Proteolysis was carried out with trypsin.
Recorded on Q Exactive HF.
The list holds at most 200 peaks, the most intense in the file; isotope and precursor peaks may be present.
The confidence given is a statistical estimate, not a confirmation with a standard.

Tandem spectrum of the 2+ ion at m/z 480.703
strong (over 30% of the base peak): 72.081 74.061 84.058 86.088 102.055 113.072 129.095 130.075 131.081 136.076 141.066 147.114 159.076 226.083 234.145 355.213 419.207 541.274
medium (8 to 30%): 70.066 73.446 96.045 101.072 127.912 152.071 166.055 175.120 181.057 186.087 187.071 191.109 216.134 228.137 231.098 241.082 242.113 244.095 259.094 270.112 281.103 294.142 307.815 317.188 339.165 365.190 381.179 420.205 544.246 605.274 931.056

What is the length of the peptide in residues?
Residues: 8.

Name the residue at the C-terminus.
Lysine, written K.

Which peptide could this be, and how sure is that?
GTEEYM(ox)SK
Probability: 99%

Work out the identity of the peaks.
74.061 [imm. T], 102.055 [imm. E], 131.081 [a2], 136.076 [imm. Y], 141.066 [b2-H2O], 147.114 [y1], 159.076 [b2], 216.134 [y2-H2O], 234.145 [y2], 270.112 [b3-H2O], 381.179 [y3], 544.246 [y4]

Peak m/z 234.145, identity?
m/z 234.145 represents y2, namely the last 2 residues (SK), charge 1+.